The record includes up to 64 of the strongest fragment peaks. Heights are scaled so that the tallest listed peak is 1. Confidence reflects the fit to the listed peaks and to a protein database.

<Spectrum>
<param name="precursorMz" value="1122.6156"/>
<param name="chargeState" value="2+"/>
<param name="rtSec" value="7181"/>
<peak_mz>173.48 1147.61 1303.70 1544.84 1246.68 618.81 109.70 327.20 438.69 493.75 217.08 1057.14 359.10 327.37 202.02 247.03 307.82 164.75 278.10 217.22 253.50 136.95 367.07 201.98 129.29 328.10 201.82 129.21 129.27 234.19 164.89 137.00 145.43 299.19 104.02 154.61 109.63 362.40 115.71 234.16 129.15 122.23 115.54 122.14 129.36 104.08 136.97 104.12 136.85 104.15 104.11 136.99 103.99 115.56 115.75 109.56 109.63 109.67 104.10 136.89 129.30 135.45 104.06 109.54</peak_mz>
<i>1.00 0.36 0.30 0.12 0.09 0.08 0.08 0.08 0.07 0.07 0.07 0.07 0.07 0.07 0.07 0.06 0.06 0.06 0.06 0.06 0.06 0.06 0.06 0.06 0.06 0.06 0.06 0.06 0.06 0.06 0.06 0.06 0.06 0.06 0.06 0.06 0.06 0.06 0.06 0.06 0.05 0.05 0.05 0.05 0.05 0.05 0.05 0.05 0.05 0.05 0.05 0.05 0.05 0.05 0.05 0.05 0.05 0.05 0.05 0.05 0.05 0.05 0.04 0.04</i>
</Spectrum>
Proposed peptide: AVTDTVLGALGVGPEALFSTLGR
How sure: 60%
Identified fragments: 1147.61: y(11)+ | 1246.68: y(12)+ | 1303.70: y(13)+ | 1544.84: y(16)+

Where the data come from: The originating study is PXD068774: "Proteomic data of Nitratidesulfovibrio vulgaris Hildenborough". Biological source: Nitratidesulfovibrio vulgaris str. Hildenborough. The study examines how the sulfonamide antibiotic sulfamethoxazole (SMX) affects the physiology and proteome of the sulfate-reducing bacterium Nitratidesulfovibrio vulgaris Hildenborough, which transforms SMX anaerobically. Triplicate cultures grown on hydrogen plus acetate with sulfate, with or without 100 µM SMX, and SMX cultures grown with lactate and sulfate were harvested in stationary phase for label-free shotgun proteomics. Conditions of this sample: strain: Hildenborough DSM 644; material: whole cell pellet; treatment: no sulfamethoxazole; dose: 0 µM; medium: hydrogen, acetate, sulfate; time: day 31, late stationary phase; extract: tryptic digest of crude extract. Proteolysis: trypsin. MS2 spectra: HCD, acquired on Orbitrap Fusion.